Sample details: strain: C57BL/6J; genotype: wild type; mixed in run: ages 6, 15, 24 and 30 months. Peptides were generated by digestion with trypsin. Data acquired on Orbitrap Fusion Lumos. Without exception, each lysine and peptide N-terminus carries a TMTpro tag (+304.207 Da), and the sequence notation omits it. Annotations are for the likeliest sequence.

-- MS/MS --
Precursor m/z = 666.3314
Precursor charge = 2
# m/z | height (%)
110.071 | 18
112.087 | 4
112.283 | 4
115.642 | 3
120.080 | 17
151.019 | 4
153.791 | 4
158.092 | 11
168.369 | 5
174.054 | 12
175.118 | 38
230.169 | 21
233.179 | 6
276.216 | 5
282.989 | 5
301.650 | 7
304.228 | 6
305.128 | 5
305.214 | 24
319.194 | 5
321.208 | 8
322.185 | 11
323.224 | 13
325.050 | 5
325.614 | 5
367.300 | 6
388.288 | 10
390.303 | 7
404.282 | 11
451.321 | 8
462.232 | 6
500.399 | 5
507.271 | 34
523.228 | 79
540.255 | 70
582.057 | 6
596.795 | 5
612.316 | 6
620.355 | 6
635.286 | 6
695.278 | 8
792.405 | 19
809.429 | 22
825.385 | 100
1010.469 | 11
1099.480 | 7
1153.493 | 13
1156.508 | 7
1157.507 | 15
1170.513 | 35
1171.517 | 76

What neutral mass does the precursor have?
First m/z − 1.00728, then × 2: 1330.648 Da.

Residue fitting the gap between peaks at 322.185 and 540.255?
Gap: 218.070 | Match: tryptophan (W) with dioxidation | Residue mass: 218.069

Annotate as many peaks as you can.
825.385: y6
523.228: y3-NH3
540.255: y3
175.118: y1
507.271: b2
305.214: cleaved tag
792.405: b5
120.080: immonium F
322.185: y2
158.092: y1-NH3
1010.469: b6
695.278: y5-NH3
620.355: b3
112.087: immonium R-NH3

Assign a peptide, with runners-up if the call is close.
SDIGDW(diox)FR (90%)